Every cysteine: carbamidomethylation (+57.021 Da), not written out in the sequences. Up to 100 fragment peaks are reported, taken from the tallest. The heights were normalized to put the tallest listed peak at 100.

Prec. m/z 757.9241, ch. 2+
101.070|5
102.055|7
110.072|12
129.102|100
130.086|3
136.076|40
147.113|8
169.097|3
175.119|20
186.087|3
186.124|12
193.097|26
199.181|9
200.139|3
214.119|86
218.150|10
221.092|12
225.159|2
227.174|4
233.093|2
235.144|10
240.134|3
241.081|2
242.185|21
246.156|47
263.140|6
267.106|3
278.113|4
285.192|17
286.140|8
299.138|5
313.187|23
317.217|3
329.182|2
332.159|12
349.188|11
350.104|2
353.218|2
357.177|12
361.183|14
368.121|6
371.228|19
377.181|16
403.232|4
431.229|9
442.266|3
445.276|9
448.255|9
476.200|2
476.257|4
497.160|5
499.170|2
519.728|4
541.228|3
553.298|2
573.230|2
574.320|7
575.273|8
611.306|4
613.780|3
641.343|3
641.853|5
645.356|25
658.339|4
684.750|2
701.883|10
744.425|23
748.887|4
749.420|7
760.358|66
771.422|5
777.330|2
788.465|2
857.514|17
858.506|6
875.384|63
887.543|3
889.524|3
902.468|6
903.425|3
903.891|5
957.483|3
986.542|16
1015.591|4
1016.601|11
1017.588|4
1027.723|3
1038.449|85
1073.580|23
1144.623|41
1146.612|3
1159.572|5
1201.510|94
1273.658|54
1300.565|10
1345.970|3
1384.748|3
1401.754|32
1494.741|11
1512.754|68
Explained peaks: 101.070 imm. Q, 102.055 imm. E, 129.102 y1-H2O, 130.086 y1-NH3, 147.113 y1, 200.139 y2-H2O, 218.150 y2, 225.159 b2-NH3, 242.185 b2, 317.217 y3, 329.182 KEA internal, 353.218 b3-H2O, 357.177 EQV internal, 371.228 b3, 442.266 b4, 445.276 y4, 574.320 y5, 645.356 y6, 658.339 b6, 744.425 y7, 771.422 b7, 857.514 y8, 986.542 y9, 1073.580 y10, 1144.623 y11, 1273.658 y12, 1401.754 y13
Plausible peptides: {"LKEASEIVAEQVAK": "confident, 99%"}
Modifications: none
Elemental formula: C66H115N17O23
Monoisotopic mass: 1513.8352 Da
Explained intensity: 32%
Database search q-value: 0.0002
From protein: Dynein axonemal heavy chain 7 (Dhc36C, A0A6H2EJG3)
Position in protein: 2604-2617
Precursor neutral mass: 1513.834 Da
Probable second peptide in the scan: GGVVYYDGQVDDAR/2 at m/z 757.35, with 175.119 y1, 214.119 b3, 246.156 y2, 313.187 b4, 361.183 y3, 575.273 y5, 760.358 y7, 875.384 y8, 1038.449 y9, 1201.510 y10

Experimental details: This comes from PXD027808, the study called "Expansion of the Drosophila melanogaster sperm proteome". The sample material stems from Drosophila melanogaster. Proteolytic enzyme: trypsin. Source instrument: Q Exactive.